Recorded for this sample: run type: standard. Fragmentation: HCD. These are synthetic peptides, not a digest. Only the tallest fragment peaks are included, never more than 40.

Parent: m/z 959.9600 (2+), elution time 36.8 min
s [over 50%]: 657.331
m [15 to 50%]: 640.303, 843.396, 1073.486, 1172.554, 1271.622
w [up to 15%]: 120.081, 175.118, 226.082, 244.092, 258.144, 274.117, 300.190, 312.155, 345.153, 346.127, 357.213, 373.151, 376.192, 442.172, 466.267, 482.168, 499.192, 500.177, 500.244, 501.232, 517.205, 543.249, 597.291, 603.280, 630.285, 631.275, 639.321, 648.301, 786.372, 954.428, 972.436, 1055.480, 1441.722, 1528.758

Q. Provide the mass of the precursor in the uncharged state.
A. Take the m/z, subtract 1.00728, multiply what remains by 2, and you get 1917.905 Da.

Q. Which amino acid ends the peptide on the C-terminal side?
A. Arginine, written R.

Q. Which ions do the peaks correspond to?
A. 120.08 [imm F]; 175.12 [y1]; 226.08 [b2-H2O]; 244.09 [b2]; 258.14 [internal SGL]; 300.19 [internal VVT]; 357.21 [internal SGLV]; 373.15 [b3-H2O]; 376.19 [y4]; 517.21 [b5-H2O]; 543.25 [y6-NH3]; 630.29 [b6-H2O]; 631.28 [b6-NH3]; 639.32 [y7-H2O]; 640.30 [y7-NH3]; 648.30 [b6]; 657.33 [y7]; 786.37 [y8]; 843.40 [y9]; 954.43 [y10-H2O]; 972.44 [y10]; 1055.48 [y11-H2O]; 1073.49 [y11]; 1172.55 [y12]; 1271.62 [y13]; 1441.72 [y15]; 1528.76 [y16]

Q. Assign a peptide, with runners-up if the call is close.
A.
* ENFSGLVVTEGEPPSGGSR (99%)

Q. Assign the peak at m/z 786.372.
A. The peak at m/z 786.372 is the ion y8, which here means the last 8 residues (EPPSGGSR), charge 1+.